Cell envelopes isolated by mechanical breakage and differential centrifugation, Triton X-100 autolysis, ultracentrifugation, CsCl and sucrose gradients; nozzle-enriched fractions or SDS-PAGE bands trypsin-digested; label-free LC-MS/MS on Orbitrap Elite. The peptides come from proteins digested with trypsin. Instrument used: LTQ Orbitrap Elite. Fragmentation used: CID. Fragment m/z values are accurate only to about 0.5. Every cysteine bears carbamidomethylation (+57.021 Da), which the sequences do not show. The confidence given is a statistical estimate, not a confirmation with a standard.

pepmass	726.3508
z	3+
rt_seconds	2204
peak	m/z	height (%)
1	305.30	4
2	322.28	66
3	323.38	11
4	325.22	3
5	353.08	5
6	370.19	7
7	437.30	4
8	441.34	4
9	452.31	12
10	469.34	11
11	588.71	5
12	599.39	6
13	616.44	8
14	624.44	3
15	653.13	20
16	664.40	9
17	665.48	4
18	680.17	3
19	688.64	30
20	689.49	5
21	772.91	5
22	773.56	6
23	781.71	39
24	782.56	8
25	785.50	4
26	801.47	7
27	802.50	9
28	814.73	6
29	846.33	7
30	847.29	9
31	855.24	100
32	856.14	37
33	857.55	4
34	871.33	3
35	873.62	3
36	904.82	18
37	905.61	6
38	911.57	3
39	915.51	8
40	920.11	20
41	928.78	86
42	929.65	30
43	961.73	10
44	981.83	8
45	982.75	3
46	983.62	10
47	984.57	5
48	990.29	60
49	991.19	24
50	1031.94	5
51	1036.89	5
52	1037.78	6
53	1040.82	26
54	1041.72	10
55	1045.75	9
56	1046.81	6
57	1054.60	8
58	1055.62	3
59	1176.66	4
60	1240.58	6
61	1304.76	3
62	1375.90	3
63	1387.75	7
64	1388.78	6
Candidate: PTGNVFWAGANFNHNIDFR
Reliability: 99%
PTMs: none
Calculated mass: 2176.0239 Da
Bonds covered: 15 of 18
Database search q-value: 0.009
Protein: Alginate export domain-containing protein (MXAN_0219, Q1DFS2)
Measured neutral mass: 2176.031 Da
Peak identities: 855.24 = y14 2+; 928.78 = b17 2+; 322.28 = y2; 990.29 = y17 2+; 781.71 = y13 2+; 688.64 = y12 2+; 1040.82 = y18 2+; 653.13 = y11 2+; 904.82 = y15 2+; 452.31 = b5-NH3; 469.34 = b5; 983.62 = b10-H2O; 961.73 = y16 2+; 802.50 = b7; 664.40 = y5; 915.51 = y7; 616.44 = b6; 370.19 = b4; 801.47 = y6; 599.39 = b6-NH3; 441.34 = a5; 785.50 = b7-NH3; 1176.66 = y9; 665.48 = y5 isotope; 437.30 = y3; 305.30 = y2-NH3; 624.44 = y10 2+; 873.62 = b8; 1304.76 = y11